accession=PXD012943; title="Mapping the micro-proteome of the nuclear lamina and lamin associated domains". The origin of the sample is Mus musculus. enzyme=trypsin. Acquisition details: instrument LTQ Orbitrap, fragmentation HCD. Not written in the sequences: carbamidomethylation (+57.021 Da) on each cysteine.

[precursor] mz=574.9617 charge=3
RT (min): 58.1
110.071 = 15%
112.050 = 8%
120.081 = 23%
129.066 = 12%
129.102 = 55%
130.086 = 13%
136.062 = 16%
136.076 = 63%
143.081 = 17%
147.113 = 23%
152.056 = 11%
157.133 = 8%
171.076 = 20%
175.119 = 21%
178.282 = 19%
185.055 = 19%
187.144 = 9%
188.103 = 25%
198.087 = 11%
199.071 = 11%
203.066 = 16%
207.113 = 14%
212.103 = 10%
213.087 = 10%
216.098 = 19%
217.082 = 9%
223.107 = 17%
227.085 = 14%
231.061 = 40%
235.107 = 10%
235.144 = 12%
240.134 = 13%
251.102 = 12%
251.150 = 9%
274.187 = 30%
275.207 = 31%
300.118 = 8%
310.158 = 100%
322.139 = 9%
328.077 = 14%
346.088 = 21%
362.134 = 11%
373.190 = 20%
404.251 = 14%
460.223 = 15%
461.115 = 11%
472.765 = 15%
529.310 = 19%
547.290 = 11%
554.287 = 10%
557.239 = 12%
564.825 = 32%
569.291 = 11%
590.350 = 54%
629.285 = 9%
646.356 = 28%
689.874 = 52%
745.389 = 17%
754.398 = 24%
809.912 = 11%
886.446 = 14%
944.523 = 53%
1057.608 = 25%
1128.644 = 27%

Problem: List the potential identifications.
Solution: NTESYAIK(bio)SVEKK
Posterior probability: 90%

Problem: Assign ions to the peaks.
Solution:
147.113 y1+
275.207 y2+
404.251 y3+
590.350 y5+
944.523 y6+
472.765 y6++
1057.608 y7+
529.310 y7++
1128.644 y8+
564.825 y8++
646.356 y9++
689.874 y10++
754.398 y11++
216.098 b2+
129.102 y1-H2O+
130.086 y1-NH3+
745.389 y11-H2O++
198.087 b2-H2O+
199.071 b2-NH3+
188.103 a2+
569.291 precursor-NH3+++
207.113 internal YA-CO
217.082 internal ES
223.107 internal SY-CO
235.107 internal YA
251.102 internal SY
322.139 internal SYA
136.076 Imm-Y

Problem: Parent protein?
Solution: Telomere-associated protein RIF1 (Rif1, Q6PR54), residues 1725 to 1737.

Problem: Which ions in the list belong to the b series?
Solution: b2.

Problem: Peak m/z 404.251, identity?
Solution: The ion y3+ accounts for m/z 404.251: the last 3 residues (EKK), charge 1+.